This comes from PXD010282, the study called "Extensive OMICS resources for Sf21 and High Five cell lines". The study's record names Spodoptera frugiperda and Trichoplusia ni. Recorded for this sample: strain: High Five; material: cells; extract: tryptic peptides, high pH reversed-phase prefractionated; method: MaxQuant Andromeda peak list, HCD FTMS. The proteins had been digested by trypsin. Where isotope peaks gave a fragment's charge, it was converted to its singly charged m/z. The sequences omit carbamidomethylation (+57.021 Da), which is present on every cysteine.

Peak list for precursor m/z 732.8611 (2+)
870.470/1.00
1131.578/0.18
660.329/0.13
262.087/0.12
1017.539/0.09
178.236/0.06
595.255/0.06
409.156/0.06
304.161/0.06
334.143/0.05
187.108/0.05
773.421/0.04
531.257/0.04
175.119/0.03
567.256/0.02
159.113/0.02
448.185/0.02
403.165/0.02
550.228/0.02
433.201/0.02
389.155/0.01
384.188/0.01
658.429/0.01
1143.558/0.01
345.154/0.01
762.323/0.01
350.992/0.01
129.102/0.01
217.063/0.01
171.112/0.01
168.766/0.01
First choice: SVM[Oxidation]NFPIGGIEER
Match probability: 0.99
PTMs: oxidation on M3; Formula: C63H101N17O21S; Mass error: -0.1 ppm; Explained intensity: 91%; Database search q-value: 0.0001; Neutral mass: 1463.708 Da; Residues the ladder does not order: S1-V2, G8-I10
Ion assignments: y8 = 870.470 | y10 = 1131.578 | y6 = 660.329 | int. M[Oxidation]N = 262.087 | y9 = 1017.539 | b5 = 595.255 | int. M[Oxidation]NF = 409.156 | y2 = 304.161 | b3 = 334.143 | b2 = 187.108 | y7 = 773.421 | b5-CH4SO = 531.257 | y1 = 175.119 | a5 = 567.256 | a2 = 159.113 | b4 = 448.185 | y3 = 433.201 | b4-CH4SO = 384.188 | b11-H2O = 1143.558 | int. IG = 171.112